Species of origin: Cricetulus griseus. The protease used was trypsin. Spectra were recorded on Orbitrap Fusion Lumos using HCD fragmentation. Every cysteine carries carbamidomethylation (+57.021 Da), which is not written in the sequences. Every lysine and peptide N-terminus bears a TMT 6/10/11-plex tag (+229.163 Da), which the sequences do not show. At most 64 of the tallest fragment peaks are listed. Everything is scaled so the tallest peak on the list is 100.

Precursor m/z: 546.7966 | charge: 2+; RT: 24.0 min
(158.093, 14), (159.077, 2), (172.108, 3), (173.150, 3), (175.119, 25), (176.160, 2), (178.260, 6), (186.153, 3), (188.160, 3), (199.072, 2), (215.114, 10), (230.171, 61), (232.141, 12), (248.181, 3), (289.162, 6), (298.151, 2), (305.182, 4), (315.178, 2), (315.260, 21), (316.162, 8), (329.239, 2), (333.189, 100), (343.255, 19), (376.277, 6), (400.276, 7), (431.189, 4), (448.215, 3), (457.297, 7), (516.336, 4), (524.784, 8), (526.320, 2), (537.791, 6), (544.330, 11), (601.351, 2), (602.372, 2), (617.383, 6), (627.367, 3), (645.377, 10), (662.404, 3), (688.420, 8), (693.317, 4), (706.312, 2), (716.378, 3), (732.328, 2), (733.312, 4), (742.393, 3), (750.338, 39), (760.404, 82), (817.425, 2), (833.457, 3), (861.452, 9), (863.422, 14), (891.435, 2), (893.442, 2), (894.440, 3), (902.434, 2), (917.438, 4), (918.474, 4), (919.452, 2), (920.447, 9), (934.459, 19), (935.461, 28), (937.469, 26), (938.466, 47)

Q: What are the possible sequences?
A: IGGSTDTGR
Posterior probability: 0.99

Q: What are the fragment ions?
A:
- 175.119: y1
- 232.141: y2
- 333.189: y3
- 448.215: y4
- 693.317: y7
- 750.338: y8
- 343.255: b1
- 400.276: b2
- 457.297: b3
- 544.330: b4
- 645.377: b5
- 760.404: b6
- 861.452: b7
- 918.474: b8
- 158.093: y1-NH3
- 215.114: y2-NH3
- 315.178: y3-H2O
- 316.162: y3-NH3
- 431.189: y4-NH3
- 732.328: y8-H2O
- 733.312: y8-NH3
- 526.320: b4-H2O
- 627.367: b5-H2O
- 742.393: b6-H2O
- 315.260: a1
- 516.336: a4
- 617.383: a5
- 833.457: a7
- 537.791: prec-H2O++
- 159.077: internal TG
- 230.171: intact tag